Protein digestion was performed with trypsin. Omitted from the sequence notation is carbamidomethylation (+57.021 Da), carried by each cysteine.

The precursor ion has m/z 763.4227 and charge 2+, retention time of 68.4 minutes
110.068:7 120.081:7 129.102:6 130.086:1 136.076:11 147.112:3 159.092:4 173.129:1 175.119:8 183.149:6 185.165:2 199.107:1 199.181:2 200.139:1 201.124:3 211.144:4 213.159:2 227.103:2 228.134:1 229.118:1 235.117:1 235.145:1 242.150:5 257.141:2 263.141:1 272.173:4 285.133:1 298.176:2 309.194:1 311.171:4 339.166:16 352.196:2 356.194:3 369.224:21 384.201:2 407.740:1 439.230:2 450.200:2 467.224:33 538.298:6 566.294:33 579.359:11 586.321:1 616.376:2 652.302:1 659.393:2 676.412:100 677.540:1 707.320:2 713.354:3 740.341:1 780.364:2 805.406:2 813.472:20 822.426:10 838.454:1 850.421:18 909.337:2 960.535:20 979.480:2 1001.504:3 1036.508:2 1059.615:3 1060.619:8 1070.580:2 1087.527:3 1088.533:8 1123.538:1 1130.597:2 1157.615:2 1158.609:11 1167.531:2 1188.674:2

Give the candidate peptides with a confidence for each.
(pyro)-QNLQVFHPPLPPR (90%)

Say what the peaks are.
120.081: F immonium
175.119: y1
183.149: internal PL-CO
200.139: internal NL-CO
211.144: internal PL
228.134: internal NL
235.117: internal HP
242.150: internal LQ
257.141: internal FH-CO
272.173: y2
285.133: internal FH
311.171: a3
339.166: b3
352.196: y3-NH3
356.194: internal NLQ
369.224: y3
384.201: internal VFH
439.230: a4
450.200: b4-NH3
467.224: b4
538.298: a5
566.294: b5
579.359: y5
659.393: y6-NH3
676.412: y6
713.354: b6
813.472: y7
822.426: a7
850.421: b7
960.535: y8
1059.615: y9
1157.615: b10

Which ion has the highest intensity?
The peak at m/z 676.412 is y6: the last 6 residues (PPLPPR), charge 1+.